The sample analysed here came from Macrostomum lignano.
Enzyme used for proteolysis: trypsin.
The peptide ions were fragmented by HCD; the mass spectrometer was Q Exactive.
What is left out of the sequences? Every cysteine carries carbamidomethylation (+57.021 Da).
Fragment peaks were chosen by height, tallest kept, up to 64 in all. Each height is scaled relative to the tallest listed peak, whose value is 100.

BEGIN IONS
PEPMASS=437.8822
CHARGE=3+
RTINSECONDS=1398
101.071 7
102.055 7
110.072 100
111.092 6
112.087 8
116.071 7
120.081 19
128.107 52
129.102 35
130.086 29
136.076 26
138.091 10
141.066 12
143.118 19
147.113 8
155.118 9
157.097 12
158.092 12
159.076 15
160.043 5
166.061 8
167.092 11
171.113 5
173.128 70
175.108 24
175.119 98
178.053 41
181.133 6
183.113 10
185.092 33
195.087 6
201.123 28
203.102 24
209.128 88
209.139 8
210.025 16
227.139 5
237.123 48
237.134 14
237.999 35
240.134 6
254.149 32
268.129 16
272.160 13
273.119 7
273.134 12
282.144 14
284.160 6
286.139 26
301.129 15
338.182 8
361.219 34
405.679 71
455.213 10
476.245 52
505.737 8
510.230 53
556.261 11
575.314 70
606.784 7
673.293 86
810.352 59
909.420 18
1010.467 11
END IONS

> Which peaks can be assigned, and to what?
175.119 y1, 510.230 y4, 673.293 y5, 810.352 y6, 405.679 y6^2, 909.420 y7, 455.213 y7^2, 1010.467 y8, 505.737 y8^2, 556.261 y9^2, 606.784 y10^2, 201.123 b2, 158.092 y1-17, 273.119 y2-17, 183.113 b2-18, 284.160 b3-18, 173.128 a2, 175.108 int(TT-28), 185.092 int(TT-18), 203.102 int(TT), 209.139 int(VH-28), 237.134 int(VH), 273.134 int(HY-28), 301.129 int(HY), 338.182 int(TVH), 110.072 imm H, 112.087 imm R-17, 136.076 imm Y

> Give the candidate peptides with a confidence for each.
VTTTVHYGYDR
Reliability: almost certain, 99%